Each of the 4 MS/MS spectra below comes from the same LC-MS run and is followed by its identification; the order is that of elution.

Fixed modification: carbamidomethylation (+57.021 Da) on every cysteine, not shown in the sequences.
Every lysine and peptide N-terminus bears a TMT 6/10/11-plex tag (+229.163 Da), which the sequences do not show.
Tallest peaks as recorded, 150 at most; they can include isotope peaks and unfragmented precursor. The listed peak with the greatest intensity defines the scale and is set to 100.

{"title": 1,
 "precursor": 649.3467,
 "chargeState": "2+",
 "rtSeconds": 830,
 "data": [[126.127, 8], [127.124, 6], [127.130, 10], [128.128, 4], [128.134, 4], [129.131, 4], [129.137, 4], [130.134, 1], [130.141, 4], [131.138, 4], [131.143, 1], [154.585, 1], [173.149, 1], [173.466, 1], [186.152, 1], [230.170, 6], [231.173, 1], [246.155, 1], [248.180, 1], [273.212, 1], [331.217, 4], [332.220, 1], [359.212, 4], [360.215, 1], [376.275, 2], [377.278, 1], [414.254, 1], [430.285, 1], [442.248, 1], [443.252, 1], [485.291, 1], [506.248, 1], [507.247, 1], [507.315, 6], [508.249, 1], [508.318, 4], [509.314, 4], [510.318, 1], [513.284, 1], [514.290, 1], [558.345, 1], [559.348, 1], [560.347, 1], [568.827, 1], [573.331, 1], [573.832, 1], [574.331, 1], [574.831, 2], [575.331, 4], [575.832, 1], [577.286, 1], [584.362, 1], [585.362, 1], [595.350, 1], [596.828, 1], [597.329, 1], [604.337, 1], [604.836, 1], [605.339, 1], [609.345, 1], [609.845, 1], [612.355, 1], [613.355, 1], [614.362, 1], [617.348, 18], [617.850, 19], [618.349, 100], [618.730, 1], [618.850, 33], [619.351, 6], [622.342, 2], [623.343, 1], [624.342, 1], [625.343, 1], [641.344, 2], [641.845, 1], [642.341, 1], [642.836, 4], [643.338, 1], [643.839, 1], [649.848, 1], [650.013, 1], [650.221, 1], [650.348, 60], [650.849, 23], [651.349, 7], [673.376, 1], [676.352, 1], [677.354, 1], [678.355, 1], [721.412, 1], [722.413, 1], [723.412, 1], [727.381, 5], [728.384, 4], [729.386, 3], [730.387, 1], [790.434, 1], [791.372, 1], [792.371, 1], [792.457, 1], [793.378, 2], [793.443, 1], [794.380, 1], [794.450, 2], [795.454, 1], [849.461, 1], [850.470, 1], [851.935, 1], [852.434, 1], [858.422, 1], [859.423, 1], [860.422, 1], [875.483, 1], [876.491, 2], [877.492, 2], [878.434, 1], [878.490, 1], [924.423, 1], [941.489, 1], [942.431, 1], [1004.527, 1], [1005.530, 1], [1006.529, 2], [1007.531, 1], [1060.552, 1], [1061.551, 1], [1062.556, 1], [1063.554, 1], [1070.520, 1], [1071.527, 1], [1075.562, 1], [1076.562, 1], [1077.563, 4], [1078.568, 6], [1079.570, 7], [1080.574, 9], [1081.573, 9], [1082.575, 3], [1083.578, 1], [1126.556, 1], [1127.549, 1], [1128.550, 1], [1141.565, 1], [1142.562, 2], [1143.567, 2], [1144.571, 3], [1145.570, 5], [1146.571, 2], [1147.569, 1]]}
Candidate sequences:
- EM(+15.99)AVDMK: 0.90
Explained peaks: tag reporter = 126.127; tag reporter = 127.124; tag reporter = 127.130; tag reporter = 128.128; tag reporter = 128.134; tag reporter = 129.131; tag reporter = 129.137; tag reporter = 130.134; tag reporter = 130.141; tag reporter = 131.138; tag reporter = 131.143; whole tag = 230.170; whole tag 13C = 231.173; a1 = 331.217; a1 13C = 332.220; b1 = 359.212; b1 13C = 360.215; y1 = 376.275; y1 13C = 377.278; b2-CH4SO = 442.248; b2-CH4SO 13C = 443.252; b2 = 506.248; b2 13C = 507.247; y2 = 507.315; b3-CH4SO = 513.284; b3-CH4SO 13C = 514.290; b3 = 577.286; b4-CH4SO = 612.355; b4-CH4SO 13C = 613.355; precursor-CH4SO²⁺ = 617.348; precursor-CH4SO²⁺ 13C = 617.850; y3 = 622.342; y3 13C = 623.343; b4 = 676.352; y4 = 721.412; b5-CH4SO = 727.381; b5-CH4SO 13C = 728.384; b5-CH4SO 13C2 = 729.386; b5-CH4SO 13C3 = 730.387; b5 = 791.372; b6-CH4SO = 858.422; b6-CH4SO 13C = 859.423; y6-CH4SO = 875.483

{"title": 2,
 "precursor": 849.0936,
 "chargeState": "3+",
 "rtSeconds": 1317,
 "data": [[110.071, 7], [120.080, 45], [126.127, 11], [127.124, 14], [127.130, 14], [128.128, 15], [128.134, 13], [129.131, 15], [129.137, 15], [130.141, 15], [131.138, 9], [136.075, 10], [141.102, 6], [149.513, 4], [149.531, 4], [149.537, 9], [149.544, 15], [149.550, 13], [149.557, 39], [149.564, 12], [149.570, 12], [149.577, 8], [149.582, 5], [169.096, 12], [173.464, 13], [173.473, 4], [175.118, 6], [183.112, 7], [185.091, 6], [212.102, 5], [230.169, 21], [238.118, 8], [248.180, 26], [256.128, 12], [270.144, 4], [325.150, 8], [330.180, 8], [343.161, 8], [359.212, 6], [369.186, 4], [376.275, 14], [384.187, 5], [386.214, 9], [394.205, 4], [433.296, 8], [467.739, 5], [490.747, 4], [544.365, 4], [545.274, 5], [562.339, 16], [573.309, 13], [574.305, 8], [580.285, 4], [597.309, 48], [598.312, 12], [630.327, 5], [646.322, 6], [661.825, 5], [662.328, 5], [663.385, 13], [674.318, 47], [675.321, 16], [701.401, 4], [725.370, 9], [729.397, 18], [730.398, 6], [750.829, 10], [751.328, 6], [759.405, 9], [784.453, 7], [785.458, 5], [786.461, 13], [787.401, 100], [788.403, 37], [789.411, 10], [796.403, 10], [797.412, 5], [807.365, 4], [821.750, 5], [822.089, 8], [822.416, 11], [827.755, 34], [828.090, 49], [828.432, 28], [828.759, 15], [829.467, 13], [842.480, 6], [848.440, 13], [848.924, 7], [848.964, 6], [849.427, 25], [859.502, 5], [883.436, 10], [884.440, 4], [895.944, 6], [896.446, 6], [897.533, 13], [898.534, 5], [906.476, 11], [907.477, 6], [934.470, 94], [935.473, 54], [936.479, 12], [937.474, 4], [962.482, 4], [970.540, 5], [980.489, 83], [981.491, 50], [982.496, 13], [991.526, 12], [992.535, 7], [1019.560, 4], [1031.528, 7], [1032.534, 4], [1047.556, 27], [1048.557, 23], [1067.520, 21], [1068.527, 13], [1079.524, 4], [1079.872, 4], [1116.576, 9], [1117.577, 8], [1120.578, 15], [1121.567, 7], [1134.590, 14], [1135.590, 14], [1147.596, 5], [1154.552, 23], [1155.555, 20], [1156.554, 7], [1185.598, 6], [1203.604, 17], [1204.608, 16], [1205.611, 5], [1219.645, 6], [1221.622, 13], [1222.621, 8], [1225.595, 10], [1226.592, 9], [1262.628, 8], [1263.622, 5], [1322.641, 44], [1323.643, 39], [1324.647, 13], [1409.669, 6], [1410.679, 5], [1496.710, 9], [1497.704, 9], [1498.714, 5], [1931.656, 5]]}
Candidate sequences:
- EVDGVVYEVDCQM(+15.99)ITEGK: 0.90
Explained peaks: tag reporter = 126.127; tag reporter = 127.124; tag reporter = 127.130; tag reporter = 128.128; tag reporter = 128.134; tag reporter = 129.131; tag reporter = 129.137; tag reporter = 130.141; tag reporter = 131.138; Y immonium = 136.075; whole tag = 230.169; b1 = 359.212; y1 = 376.275; y2 = 433.296; y3 = 562.339; b3 = 573.309; b4 = 630.327; y4 = 663.385; a5 = 701.401; b5 = 729.397; b5 13C = 730.398; precursor-CH4SO³⁺ = 827.755; precursor-CH4SO³⁺ 13C = 828.090; precursor-CH4SO³⁺ 13C2 = 828.432; precursor-CH4SO³⁺ 13C3 = 828.759; y6-CH4SO = 859.502; y6-NH3 = 906.476; y6-NH3 13C = 907.477; b7 = 991.526; b7 13C = 992.535; b8 = 1120.578; y8-CH4SO = 1147.596; b9 = 1219.645; y9-CH4SO = 1262.628; y9-CH4SO 13C = 1263.622
Likely interfering peptide: GEEELFISSPASSPSAQPNPNR [z=3] - y1 = 175.118; y3 = 386.214; b3 = 545.274; y5 = 597.309; b4 = 674.318; y6 = 725.370; b5 = 787.401; y7 = 796.403; y8 = 883.436; b6 = 934.470; y9 = 980.489; b7 = 1047.556; y10 = 1067.520; b8 = 1134.590; y11 = 1154.552; b9 = 1221.622; y12 = 1225.595; y13 = 1322.641; y14 = 1409.669; y15 = 1496.710

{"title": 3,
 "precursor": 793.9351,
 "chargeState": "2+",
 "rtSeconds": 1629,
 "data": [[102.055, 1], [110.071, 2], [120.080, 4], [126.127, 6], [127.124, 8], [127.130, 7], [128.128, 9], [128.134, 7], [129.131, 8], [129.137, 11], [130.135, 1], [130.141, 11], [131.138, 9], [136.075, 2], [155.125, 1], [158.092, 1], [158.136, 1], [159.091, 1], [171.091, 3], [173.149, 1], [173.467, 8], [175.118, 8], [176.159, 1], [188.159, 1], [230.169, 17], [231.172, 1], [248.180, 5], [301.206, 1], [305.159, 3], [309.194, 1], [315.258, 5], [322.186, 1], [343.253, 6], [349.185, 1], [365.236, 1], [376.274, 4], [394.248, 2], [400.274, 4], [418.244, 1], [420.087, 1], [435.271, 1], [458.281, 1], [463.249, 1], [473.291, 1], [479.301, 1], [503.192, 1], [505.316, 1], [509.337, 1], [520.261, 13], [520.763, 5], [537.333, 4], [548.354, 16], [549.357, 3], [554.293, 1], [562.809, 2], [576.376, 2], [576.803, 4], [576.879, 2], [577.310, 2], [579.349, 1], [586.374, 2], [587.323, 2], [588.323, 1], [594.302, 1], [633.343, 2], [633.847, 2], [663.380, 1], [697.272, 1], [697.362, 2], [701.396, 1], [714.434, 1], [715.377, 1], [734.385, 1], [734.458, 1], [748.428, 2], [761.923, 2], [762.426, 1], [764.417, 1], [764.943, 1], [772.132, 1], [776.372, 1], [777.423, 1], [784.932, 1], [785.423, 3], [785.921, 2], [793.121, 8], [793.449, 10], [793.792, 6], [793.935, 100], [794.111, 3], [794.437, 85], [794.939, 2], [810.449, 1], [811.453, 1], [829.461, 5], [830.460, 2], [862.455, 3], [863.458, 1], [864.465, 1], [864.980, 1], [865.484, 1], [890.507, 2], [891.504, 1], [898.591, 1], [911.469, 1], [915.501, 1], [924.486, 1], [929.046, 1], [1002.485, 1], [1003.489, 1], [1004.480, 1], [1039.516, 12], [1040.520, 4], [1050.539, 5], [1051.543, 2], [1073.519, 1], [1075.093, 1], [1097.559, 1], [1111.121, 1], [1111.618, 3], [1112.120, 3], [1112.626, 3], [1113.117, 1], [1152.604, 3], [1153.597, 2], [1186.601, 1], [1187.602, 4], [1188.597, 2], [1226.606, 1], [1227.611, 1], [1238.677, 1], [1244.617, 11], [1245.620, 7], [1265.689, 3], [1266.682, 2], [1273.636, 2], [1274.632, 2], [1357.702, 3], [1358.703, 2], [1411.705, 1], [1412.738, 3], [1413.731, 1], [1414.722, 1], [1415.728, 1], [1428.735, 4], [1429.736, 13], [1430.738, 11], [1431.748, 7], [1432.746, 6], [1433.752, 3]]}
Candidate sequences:
- IGHCLNDLLFR: 0.99
Explained peaks: H immonium = 110.071; F immonium = 120.080; tag reporter = 126.127; tag reporter = 127.124; tag reporter = 127.130; tag reporter = 128.128; tag reporter = 128.134; tag reporter = 129.131; tag reporter = 129.137; tag reporter = 130.135; tag reporter = 130.141; tag reporter = 131.138; y1-NH3 = 158.092; y1 = 175.118; whole tag = 230.169; whole tag 13C = 231.172; y2-NH3 = 305.159; a1 = 315.258; y2 = 322.186; b1 = 343.253; b2 = 400.274; y3-NH3 = 418.244; y3 = 435.271; CLND internal = 503.192; a3 = 509.337; b7²⁺ = 520.261; b7²⁺ 13C = 520.763; b3 = 537.333; y4 = 548.354; y4 13C = 549.357; b8²⁺ = 576.803; b8²⁺ 13C = 577.310; y9²⁺ = 594.302; b9²⁺ = 633.343; b9²⁺ 13C = 633.847; y5 = 663.380; b4 = 697.362; y6 = 777.423; precursor-H2O²⁺ = 784.932; precursor-NH3²⁺ = 785.423; precursor-NH3²⁺ 13C = 785.921; precursor²⁺ = 793.935; precursor²⁺ 13C = 794.437; precursor²⁺ 13C2 = 794.939; b5 = 810.449; b5 13C = 811.453; y7 = 890.507; y7 13C = 891.504; b6 = 924.486; b7 = 1039.516; b7 13C = 1040.520; y8 = 1050.539; y8 13C = 1051.543; b8 = 1152.604; y9 = 1187.602; y9 13C = 1188.597; y10-H2O = 1226.606; y10-H2O 13C = 1227.611; y10 = 1244.617; y10 13C = 1245.620; b9 = 1265.689; b9 13C = 1266.682

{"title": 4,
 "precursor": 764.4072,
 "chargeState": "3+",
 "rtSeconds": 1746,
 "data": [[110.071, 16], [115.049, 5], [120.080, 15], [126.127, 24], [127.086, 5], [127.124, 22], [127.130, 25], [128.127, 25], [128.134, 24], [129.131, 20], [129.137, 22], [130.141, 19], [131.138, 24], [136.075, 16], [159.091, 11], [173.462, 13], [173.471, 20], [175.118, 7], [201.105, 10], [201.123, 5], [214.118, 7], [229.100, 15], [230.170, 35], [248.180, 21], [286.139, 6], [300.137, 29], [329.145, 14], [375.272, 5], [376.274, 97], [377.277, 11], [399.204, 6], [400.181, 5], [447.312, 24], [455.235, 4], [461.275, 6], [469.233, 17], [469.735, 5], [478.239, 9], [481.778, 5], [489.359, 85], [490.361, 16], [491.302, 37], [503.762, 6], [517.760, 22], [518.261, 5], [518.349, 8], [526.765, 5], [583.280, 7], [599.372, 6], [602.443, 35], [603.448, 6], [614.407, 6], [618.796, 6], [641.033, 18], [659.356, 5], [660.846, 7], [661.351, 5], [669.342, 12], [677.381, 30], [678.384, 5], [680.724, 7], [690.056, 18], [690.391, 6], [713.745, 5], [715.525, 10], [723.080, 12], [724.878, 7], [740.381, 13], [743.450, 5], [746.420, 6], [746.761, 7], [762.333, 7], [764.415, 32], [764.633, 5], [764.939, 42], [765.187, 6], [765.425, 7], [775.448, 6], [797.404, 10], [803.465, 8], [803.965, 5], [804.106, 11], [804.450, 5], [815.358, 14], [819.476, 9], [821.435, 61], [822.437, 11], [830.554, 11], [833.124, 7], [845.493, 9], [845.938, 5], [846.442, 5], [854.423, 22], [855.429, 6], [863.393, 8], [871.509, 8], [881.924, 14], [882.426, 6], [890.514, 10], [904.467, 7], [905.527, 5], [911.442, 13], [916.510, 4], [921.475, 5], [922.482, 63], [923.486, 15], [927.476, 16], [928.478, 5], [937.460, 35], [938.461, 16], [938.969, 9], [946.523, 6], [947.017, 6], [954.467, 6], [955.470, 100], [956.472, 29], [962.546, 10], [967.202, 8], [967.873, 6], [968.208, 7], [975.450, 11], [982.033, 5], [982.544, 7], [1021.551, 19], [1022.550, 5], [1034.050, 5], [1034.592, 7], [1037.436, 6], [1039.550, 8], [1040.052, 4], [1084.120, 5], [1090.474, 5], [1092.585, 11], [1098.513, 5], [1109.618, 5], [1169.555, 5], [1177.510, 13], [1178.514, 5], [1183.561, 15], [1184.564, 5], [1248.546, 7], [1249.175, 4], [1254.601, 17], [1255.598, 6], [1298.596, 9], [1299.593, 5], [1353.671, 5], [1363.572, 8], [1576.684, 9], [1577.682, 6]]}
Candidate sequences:
- IISYAQGFM(+15.99)LM(+15.99)QEAAK: 0.98
Explained peaks: F immonium = 120.080; tag reporter = 126.127; tag reporter = 127.124; tag reporter = 127.130; tag reporter = 128.127; tag reporter = 128.134; tag reporter = 129.131; tag reporter = 129.137; tag reporter = 130.141; tag reporter = 131.138; Y immonium = 136.075; whole tag = 230.170; y1 = 376.274; y1 13C = 377.277; y2 = 447.312; y3 = 518.349; y5 = 775.448; y6-H2O = 904.467; b6 = 905.527; y6 = 922.482; y6 13C = 923.486; b7 = 962.546; b8-NH3 = 1092.585; b8 = 1109.618

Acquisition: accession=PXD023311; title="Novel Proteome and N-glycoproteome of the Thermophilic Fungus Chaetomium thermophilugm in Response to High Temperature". The sample comes from Thermochaetoides thermophila. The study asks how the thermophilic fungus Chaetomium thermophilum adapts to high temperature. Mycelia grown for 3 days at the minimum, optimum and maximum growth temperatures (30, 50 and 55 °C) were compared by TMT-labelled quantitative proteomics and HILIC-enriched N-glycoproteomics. The digest was prepared with trypsin. Instrument = Q Exactive Plus; fragmentation = HCD.